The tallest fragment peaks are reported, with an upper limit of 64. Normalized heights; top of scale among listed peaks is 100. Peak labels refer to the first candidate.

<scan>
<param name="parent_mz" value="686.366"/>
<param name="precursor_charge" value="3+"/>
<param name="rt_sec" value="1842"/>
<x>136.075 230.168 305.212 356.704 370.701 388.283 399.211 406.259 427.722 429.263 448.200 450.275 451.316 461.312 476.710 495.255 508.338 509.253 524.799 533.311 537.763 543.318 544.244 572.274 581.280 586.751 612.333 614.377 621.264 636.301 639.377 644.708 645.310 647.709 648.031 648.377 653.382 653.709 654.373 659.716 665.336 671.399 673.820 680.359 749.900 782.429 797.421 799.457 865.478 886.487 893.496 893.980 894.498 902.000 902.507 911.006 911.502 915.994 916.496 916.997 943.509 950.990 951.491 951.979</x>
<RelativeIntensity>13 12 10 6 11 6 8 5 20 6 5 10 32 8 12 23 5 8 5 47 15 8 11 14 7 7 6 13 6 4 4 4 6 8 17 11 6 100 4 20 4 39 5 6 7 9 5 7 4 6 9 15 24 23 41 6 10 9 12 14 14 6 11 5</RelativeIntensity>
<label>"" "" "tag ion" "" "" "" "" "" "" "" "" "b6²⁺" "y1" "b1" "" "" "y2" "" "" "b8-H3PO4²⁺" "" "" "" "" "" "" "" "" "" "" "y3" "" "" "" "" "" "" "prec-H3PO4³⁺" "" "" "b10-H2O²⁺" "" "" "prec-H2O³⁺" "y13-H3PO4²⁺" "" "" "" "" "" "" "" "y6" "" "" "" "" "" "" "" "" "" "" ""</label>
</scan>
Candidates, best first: {"(+304.21)-RPAGGRPS(+79.97)PSAMGK(+304.21)": "90%"}
Mods: a TMTpro tag on the N-terminus, phosphorylation on S8 and a TMTpro tag on K14
Calculated monoisotopic mass: 2056.0898 Da
Explained intensity: 32%
Bonds covered: 6 of 13
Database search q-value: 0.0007
Neutral mass: 2056.076 Da
Order not shown by the fragments: P2-R6, P7-S8, P9-A11

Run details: The study covers Homo sapiens and Bos taurus. Recorded for this sample: strain: Expi293; material: cell line tryptic peptides; treatment: pooled quench conditions; extract: phosphopeptide enriched (Zr IMAC); pooled channels: Tris, hydroxylamine, methylamine quench. The protease here was trypsin. Run on Orbitrap Ascend, fragmented with HCD.